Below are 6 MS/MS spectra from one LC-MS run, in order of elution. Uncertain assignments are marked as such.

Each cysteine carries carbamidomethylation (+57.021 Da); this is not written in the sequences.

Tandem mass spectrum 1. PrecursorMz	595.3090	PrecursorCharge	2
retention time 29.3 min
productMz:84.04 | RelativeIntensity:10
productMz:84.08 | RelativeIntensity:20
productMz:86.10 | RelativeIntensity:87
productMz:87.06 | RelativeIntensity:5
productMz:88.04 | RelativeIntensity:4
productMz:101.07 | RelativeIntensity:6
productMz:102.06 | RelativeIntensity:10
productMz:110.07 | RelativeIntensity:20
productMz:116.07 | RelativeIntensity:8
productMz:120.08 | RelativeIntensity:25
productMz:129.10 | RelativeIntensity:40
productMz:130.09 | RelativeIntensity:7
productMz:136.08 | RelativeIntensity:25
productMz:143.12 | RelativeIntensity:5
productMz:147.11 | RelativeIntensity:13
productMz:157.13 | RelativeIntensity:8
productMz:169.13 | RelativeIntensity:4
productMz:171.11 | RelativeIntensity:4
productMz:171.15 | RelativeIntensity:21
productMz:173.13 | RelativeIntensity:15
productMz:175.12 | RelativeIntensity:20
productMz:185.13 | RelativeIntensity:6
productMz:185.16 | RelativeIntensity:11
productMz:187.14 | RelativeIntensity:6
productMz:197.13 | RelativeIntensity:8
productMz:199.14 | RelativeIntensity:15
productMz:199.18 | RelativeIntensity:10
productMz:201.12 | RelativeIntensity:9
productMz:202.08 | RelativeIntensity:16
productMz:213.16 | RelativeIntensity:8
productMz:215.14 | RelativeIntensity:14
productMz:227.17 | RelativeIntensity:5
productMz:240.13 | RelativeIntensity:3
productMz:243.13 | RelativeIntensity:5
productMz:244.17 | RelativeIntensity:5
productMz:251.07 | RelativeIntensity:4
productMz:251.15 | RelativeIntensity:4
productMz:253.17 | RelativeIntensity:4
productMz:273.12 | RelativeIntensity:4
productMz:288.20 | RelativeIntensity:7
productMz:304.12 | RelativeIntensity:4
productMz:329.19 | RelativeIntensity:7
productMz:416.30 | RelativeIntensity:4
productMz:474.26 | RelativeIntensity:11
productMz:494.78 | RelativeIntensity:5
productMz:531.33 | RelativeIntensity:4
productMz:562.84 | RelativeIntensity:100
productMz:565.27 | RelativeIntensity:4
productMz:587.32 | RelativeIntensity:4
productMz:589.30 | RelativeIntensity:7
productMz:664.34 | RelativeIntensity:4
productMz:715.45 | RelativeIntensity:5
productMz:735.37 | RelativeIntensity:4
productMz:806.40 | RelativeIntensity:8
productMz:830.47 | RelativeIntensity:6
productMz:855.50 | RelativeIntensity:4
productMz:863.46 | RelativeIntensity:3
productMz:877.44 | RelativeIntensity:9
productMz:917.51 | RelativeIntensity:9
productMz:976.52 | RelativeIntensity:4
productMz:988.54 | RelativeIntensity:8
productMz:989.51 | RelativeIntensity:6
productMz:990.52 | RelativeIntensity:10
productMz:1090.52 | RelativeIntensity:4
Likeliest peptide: unassigned

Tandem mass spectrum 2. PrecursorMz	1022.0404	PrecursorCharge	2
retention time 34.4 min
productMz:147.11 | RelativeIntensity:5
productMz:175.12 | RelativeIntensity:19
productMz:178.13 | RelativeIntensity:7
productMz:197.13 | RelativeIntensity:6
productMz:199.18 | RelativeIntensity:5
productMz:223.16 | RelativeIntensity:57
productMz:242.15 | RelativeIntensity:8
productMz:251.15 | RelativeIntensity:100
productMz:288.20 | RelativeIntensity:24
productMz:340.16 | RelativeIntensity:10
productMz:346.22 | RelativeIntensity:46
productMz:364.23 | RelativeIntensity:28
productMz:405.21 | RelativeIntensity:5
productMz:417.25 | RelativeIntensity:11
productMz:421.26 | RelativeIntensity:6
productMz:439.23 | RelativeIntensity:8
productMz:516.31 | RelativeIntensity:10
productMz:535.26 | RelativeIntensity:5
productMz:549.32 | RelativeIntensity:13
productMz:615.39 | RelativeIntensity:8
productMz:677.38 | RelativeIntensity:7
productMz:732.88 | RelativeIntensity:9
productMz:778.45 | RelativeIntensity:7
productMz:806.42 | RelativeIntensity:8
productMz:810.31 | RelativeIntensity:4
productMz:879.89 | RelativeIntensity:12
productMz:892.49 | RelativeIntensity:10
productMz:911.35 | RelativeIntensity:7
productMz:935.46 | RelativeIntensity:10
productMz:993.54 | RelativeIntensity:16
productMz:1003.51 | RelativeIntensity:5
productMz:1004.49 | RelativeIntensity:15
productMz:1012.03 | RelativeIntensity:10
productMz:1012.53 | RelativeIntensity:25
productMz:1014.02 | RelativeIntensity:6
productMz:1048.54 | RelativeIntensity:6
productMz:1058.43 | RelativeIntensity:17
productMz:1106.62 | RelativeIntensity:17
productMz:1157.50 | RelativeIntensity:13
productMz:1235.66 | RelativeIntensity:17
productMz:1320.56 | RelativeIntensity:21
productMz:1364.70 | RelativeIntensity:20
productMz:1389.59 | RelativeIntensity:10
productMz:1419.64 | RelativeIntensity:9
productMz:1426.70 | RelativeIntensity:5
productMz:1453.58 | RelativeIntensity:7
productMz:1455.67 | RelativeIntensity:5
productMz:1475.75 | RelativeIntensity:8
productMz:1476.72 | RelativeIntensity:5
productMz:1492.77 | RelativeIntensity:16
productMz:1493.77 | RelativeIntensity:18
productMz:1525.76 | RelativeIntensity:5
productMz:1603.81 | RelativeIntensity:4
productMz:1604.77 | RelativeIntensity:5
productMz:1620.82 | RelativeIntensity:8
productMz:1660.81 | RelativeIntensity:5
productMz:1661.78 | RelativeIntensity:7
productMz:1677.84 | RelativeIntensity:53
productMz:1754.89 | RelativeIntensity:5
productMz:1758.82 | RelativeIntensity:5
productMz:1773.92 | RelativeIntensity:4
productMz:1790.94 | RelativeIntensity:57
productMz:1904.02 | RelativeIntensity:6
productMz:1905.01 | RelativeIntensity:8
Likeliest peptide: none found
Seems to contain ions of: HLIGQQEELTNYVVEIR (2+, m/z 1021.04): y1 175.12, b2 251.15, y2 288.20, b3 364.23, y3 417.25, b4 421.26, y4 516.31, b5 549.32, b6 677.38, y6 778.45, b7 806.42, y7 892.49, b8 935.46, y8 993.54, b9 1048.54, y9 1106.62, y10 1235.66, y11 1364.70, b12 1426.70, y12 1492.77, b13 1525.76, y13 1620.82, y14 1677.84, y15 1790.94, y16 1904.02

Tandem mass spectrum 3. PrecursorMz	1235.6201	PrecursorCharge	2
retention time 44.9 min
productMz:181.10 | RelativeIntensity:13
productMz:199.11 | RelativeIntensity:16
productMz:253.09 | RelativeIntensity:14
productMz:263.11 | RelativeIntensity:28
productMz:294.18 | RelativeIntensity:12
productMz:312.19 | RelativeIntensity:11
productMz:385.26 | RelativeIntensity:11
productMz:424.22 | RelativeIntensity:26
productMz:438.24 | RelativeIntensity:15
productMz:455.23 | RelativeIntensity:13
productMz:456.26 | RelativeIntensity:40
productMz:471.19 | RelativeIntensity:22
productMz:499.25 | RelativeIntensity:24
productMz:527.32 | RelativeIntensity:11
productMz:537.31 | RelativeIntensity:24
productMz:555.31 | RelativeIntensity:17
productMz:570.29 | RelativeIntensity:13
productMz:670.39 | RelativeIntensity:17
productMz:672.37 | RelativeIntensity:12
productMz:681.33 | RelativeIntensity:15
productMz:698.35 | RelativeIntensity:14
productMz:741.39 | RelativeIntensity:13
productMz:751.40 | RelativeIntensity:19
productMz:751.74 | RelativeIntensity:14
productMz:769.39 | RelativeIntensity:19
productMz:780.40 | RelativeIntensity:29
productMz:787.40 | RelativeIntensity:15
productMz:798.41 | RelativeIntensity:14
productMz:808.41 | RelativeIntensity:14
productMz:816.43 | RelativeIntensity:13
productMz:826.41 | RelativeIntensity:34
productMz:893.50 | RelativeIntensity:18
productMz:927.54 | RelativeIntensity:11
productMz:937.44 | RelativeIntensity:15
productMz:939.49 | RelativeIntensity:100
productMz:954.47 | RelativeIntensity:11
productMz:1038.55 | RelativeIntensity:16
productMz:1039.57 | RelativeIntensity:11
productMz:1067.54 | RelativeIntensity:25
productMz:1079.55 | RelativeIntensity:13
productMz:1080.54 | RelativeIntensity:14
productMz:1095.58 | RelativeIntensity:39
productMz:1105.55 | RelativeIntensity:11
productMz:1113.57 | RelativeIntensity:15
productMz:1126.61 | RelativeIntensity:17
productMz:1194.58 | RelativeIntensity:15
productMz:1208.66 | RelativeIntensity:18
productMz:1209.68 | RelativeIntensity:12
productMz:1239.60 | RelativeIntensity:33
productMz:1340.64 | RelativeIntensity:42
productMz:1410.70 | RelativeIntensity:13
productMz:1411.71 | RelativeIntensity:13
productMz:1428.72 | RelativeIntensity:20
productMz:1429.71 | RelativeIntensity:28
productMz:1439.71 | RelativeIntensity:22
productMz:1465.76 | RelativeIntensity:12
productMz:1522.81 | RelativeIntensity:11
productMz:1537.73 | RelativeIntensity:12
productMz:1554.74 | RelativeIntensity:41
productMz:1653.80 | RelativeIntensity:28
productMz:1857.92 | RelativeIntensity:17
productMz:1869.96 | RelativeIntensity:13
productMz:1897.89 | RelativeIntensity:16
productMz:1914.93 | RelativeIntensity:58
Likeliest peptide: not identified

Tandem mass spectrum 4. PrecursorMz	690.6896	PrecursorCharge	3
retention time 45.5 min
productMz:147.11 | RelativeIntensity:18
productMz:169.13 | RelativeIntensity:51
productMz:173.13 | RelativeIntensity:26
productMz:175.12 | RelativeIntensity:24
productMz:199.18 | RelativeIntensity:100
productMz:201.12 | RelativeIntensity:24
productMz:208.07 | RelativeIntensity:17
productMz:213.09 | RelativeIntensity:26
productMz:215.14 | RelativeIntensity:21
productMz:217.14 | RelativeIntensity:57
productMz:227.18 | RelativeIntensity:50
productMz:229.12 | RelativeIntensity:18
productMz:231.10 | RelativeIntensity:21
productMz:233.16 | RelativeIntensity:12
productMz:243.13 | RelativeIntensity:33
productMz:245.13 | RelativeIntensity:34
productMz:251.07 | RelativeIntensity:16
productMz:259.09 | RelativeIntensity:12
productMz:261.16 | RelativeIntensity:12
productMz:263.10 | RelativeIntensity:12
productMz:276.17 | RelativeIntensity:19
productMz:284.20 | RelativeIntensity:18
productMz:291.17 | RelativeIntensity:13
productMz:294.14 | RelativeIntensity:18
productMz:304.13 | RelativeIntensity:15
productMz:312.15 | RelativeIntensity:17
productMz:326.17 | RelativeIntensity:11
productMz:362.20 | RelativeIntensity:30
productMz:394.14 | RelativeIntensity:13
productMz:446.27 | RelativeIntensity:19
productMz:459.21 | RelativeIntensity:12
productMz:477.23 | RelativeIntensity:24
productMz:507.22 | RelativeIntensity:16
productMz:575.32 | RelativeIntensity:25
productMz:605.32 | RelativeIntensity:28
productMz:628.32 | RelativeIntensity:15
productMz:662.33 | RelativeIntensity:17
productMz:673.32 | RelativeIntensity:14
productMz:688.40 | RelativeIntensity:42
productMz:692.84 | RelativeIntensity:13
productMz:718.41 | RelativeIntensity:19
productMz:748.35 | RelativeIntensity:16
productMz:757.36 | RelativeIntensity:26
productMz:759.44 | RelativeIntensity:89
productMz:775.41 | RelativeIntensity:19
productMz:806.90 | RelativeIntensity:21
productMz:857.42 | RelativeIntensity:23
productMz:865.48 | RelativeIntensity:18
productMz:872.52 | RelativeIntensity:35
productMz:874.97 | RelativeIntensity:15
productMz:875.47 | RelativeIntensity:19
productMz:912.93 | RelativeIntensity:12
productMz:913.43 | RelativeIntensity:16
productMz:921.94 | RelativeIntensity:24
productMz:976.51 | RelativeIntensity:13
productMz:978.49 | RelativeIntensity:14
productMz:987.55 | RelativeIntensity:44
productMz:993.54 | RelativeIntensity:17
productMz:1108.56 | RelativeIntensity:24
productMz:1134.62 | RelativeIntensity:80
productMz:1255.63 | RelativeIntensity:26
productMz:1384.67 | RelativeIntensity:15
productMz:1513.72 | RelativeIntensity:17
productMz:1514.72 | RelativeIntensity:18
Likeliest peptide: no confident match
Seems to contain ions of: LMFDIALETGLR (2+, m/z 689.87): y1 175.12, b2 245.13, y4 446.27, b4 507.22, y5 575.32, y6 688.40, y7 759.44, y8 872.52, y9 987.55, y10 1134.62

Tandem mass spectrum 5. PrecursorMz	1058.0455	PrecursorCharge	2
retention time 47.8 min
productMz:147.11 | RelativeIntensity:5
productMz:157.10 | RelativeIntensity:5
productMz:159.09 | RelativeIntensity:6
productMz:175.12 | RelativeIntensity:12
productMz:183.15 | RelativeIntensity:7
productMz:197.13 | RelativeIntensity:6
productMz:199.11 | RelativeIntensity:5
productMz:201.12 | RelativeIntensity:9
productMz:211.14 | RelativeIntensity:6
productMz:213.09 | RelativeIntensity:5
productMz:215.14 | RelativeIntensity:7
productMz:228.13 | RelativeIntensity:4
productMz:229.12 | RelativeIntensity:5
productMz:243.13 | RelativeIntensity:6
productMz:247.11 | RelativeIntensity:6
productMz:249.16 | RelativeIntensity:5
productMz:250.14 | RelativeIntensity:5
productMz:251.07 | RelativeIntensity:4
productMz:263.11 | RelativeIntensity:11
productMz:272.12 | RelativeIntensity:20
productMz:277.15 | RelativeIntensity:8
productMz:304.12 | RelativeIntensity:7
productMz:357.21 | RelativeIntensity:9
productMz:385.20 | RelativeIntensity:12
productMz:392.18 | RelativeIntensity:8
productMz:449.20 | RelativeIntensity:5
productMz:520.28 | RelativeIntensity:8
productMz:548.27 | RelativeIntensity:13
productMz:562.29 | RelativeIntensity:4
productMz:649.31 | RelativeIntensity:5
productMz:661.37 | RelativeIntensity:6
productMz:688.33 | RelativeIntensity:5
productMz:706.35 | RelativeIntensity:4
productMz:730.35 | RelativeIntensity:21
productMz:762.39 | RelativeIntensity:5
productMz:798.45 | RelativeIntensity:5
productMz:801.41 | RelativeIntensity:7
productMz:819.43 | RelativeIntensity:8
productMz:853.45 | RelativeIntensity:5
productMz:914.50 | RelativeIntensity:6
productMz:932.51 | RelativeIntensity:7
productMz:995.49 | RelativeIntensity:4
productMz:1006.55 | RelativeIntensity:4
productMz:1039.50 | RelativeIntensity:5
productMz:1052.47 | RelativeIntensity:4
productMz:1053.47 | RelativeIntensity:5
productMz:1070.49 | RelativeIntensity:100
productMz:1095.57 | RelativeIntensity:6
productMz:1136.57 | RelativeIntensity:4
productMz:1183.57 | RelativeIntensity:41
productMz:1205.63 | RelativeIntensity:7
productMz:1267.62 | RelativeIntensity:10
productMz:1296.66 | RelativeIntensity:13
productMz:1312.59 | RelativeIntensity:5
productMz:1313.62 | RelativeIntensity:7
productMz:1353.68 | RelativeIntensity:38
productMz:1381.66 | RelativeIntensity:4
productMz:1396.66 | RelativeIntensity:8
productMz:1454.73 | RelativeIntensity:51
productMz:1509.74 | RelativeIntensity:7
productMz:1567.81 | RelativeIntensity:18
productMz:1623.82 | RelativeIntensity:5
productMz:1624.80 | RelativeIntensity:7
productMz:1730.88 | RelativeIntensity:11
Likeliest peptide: unassigned

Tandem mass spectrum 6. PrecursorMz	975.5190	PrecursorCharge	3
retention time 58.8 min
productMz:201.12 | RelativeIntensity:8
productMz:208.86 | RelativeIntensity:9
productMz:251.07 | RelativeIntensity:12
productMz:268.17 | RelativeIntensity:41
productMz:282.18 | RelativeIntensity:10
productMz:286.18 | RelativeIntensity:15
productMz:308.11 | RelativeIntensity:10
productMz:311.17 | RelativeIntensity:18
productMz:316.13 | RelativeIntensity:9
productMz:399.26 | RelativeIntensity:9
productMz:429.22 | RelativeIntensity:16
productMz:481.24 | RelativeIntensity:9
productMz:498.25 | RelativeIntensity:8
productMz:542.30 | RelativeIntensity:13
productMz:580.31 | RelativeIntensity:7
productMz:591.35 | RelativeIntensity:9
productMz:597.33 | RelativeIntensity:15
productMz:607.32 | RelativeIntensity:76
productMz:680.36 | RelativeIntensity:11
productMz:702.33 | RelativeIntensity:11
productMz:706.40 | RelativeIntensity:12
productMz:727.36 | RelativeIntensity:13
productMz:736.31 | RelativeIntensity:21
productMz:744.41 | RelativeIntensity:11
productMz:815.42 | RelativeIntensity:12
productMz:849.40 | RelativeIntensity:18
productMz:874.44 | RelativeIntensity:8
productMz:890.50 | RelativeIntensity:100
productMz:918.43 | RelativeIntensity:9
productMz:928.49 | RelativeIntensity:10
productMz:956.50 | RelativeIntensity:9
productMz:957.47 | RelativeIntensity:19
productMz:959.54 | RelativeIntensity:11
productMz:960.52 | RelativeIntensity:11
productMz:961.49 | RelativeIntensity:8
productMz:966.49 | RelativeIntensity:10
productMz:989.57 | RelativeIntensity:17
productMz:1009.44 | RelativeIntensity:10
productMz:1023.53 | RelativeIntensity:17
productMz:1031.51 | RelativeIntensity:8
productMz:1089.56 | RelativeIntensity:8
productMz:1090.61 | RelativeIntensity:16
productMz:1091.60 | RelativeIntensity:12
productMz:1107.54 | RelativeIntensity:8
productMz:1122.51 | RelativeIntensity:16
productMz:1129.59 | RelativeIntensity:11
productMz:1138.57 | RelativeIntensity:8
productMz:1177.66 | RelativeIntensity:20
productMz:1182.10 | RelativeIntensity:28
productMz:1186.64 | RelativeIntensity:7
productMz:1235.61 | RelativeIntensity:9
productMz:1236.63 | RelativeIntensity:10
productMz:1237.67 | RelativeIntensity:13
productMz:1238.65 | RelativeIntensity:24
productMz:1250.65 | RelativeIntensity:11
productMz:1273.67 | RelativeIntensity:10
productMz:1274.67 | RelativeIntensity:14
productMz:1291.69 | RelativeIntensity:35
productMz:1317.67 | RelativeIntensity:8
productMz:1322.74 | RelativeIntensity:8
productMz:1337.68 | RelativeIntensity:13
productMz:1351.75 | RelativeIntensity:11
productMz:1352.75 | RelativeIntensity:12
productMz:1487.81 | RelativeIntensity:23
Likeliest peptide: ATLIPGGSESLVFTTLSGGIGM[Oxidation]LVPFTSR
How sure: strong
Chemical formula: C131H214N32O41S
Error: -0.5 ppm
Cleavages seen: 10 of 28
Fragment matches:
y5: 607.32
b3-H2O: 268.17
y9: 1023.53
y11(2+): 597.33
b3: 286.18
y13: 1337.68
y6: 706.40
y12: 1250.65
y8: 966.49
b4: 399.26
y23(2+): 1186.64

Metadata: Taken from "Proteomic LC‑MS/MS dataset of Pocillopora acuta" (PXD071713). The biological material was derived from Pocillopora acuta. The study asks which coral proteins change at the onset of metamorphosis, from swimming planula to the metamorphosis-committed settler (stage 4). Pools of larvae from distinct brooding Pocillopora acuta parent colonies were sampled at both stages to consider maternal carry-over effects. Pools of 10 larvae extracted with TFA and neutralised with Tris, reduced (TCEP), alkylated (chloroacetamide), trypsin-digested and C18-desalted. NanoLC on CSH C18 with a 45 min gradient, Q Exactive HF, positive ESI, Top20 DDA. The sample: material: whole larvae (pool of 10); time: stage 4 settler. Enzyme: trypsin. The fragmentation method was HCD, and the measurements were made on Q Exactive HF.